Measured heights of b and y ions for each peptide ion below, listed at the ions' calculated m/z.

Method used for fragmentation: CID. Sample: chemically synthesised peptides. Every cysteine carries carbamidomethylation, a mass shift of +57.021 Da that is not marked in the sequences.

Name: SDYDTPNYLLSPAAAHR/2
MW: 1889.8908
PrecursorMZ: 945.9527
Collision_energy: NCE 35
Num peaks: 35
312.178 4 y2
366.130 2 b3
383.215 9 y3
454.252 6 y4
468.275 1 y9^2
481.157 2 b4
525.289 2 y5
582.204 12 b5
606.828 1 y11^2
622.342 86 y6
655.354 44 y12^2
705.878 44 y13^2
709.374 100 y7
763.392 9 y14^2
793.300 3 b7
822.458 57 y8
844.923 44 y15^2
858.897 1 b16^2
902.437 7 y16^2
935.542 40 y9
956.363 3 b8
1069.447 17 b9
1098.605 15 y10
1182.531 22 b10
1212.648 7 y11
1269.563 15 b11
1309.701 86 y12
1366.616 1 b12
1410.749 4 y13
1437.653 2 b13
1508.690 3 b14
1525.776 2 y14
1579.728 3 b15
1688.839 1 y15
1716.786 7 b16

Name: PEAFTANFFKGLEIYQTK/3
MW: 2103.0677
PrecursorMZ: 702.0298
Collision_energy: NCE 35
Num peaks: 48
227.103 6 b2
248.160 1 y2
270.145 1 y4^2
298.140 6 b3
326.687 1 y5^2
376.219 1 y3
391.208 1 y6^2
445.208 3 b4
476.261 1 y8^2
539.282 5 y4
540.308 5 y9^2
546.256 1 b5
577.287 1 b10^2
605.798 1 b11^2
613.843 1 y10^2
617.293 2 b6
652.366 6 y5
662.340 1 b12^2
687.377 2 y11^2
726.862 1 b13^2
731.336 2 b7
744.398 5 y12^2
779.917 10 y13^2
781.409 9 y6
783.404 2 b14^2
830.441 23 y14^2
864.935 1 b15^2
878.404 2 b8
894.493 3 y7
903.975 29 y15^2
928.965 1 b16^2
939.493 100 y16^2
951.515 17 y8
979.488 1 b17^2
1004.015 23 y17^2
1025.473 2 b9
1079.609 3 y9
1153.568 1 b10
1210.589 1 b11
1226.678 2 y10
1323.673 1 b12
1373.746 1 y11
1452.716 1 b13
1487.789 1 y12
1558.826 1 y13
1565.800 1 b14
1659.874 1 y14
1728.863 1 b15

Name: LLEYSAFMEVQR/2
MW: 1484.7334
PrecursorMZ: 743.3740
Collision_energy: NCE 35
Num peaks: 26
227.175 10 b2
303.178 9 y2
356.218 16 b3
402.246 17 y3
405.202 2 y6^2
440.721 1 y7^2
484.237 1 y8^2
519.281 11 b4
531.289 38 y4
565.769 6 y9^2
606.313 22 b5
630.290 37 y10^2
662.329 48 y5
677.350 42 b6
686.832 13 y11^2
809.397 100 y6
824.419 22 b7
880.435 62 y7
955.459 17 b8
967.467 60 y8
1084.502 10 b9
1130.530 51 y9
1183.570 10 b10
1259.573 24 y10
1311.629 10 b11
1372.657 1 y11

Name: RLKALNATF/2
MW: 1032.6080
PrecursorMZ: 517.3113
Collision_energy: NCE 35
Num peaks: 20
166.086 17 y1
235.166 1 b4^2
267.134 52 y2
270.192 26 b2
338.171 6 y3
348.729 11 b6^2
382.719 6 y7^2
384.248 18 b7^2
398.287 40 b3
434.772 100 b8^2
452.214 5 y4
469.325 28 b4
565.298 5 y5
582.409 60 b5
636.335 3 y6
696.452 42 b6
764.430 6 y7
767.489 87 b7
868.536 10 b8
877.514 3 y8

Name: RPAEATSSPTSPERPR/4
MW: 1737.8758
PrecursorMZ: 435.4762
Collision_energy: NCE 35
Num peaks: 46
127.584 1 b2^2
143.429 1 y3^3
163.103 1 b3^2
175.119 1 y1
186.443 1 y4^3
214.640 1 y3^2
227.624 1 b4^2
247.805 1 y6^3
254.161 3 b2
263.143 3 b5^2
272.172 1 y2
279.161 1 y4^2
313.838 49 y8^3
325.198 1 b3
327.688 1 y5^2
342.849 9 y9^3
357.182 7 b7^2
371.204 1 y6^2
371.860 13 y10^3
400.698 36 b8^2
405.542 8 y11^3
421.728 1 y7^2
429.221 4 y12^3
449.225 1 b9^2
454.241 4 b4
470.254 100 y8^2
489.911 1 b14^3
495.915 4 y14^3
499.749 1 b10^2
513.770 35 y9^2
522.262 1 b15^3
525.278 8 b5
528.266 1 y15^3
543.265 1 b11^2
557.286 31 y10^2
557.315 31 y4
591.791 1 b12^2
607.810 5 y11^2
626.326 6 b6
643.328 2 y12^2
654.368 1 y5
713.358 3 b7
734.363 1 b14^2
741.400 1 y6
743.368 1 y14^2
800.390 2 b8

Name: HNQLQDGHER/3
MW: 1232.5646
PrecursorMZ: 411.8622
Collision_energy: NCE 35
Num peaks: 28
126.558 1 b2^2
152.584 1 y2^2
175.119 69 y1
190.587 7 b3^2
221.114 7 y3^2
247.130 15 b4^2
249.625 61 y4^2
252.109 17 b2
304.162 39 y2
307.138 22 y5^2
311.159 15 b5^2
371.167 26 y6^2
380.168 69 b3
397.183 100 b7^2
427.709 11 y7^2
441.220 26 y3
465.712 42 b8^2
491.739 24 y8^2
493.252 65 b4
498.242 57 y4
530.234 69 b9^2
548.760 53 y9^2
613.269 75 y5
621.310 14 b5
736.337 25 b6
741.327 7 y6
793.359 1 b7
854.411 6 y7

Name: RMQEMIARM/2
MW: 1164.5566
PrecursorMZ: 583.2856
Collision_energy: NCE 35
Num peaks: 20
273.129 2 b4^2
288.149 2 b2
306.159 2 y2
311.164 1 y5^2
338.649 2 b5^2
377.197 5 y3
395.191 4 b6^2
416.207 9 b3
490.281 16 y4
505.235 4 y8^2
508.760 100 b8^2
545.250 39 b4
621.321 30 y5
676.291 19 b5
750.364 7 y6
789.375 31 b6
860.412 24 b7
878.422 10 y7
1009.463 16 y8
1016.513 3 b8

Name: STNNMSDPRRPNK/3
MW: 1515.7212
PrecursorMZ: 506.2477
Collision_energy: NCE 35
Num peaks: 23
189.087 2 b2
261.156 1 y2
303.130 1 b3
335.709 1 y5^2
358.208 1 y3
384.235 100 y6^2
417.173 1 b4
441.749 1 y7^2
485.265 6 y8^2
502.217 1 b9^2
514.310 1 y4
548.213 3 b5
550.785 4 y9^2
580.267 1 b10^2
607.807 5 y10^2
635.245 1 b6
664.828 34 y11^2
670.411 1 y5
685.815 1 b12^2
715.352 3 y12^2
750.272 14 b7
767.464 1 y6
969.522 1 y8